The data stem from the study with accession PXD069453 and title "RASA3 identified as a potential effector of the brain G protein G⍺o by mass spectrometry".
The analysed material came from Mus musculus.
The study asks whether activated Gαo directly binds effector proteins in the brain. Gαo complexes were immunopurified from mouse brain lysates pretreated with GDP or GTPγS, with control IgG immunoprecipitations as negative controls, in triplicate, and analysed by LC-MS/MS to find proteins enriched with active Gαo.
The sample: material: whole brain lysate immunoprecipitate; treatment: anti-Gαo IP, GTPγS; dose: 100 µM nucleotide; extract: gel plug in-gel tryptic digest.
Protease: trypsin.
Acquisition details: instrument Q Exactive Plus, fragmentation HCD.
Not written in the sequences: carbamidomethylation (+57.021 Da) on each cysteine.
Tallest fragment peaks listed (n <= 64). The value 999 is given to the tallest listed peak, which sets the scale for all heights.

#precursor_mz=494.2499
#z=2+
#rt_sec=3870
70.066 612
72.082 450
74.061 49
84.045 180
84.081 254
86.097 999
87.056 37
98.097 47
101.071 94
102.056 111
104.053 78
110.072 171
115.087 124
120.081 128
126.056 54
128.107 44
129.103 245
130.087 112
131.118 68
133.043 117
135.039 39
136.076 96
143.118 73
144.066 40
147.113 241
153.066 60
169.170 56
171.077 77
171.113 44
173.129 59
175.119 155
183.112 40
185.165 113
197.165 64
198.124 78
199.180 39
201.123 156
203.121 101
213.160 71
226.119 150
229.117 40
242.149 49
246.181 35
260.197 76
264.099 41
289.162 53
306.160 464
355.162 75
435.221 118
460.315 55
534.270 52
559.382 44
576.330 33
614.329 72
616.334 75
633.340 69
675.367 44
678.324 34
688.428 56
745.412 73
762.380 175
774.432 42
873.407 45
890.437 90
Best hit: PQEVLDMR - 0.99
PTMs: none
Chemical formula: C41H70N12O14S
Monoisotopic mass: 986.4855 Da
Intensity explained: 56%
Bonds covered: 6 of 7
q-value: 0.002
Species: Mus musculus
Neutral mass: 986.485 Da
Residues whose order the peaks leave open: L5-D6
Peaks accounted for: 70.066 is immonium P, 72.082 is immonium V, 84.045 is immonium E-18, 86.097 is immonium L/I, 101.071 is immonium Q, 102.056 is immonium E, 104.053 is immonium M, 175.119 is y_1, 185.165 is int VL-28, 198.124 is a_2, 201.123 is int EV-28, 213.160 is int VL, 226.119 is b_2, 229.117 is int EV, 306.160 is y_2, 355.162 is b_3, 534.270 is y_4, 633.340 is y_5, 762.380 is y_6, 873.407 is y_7-17, 890.437 is y_7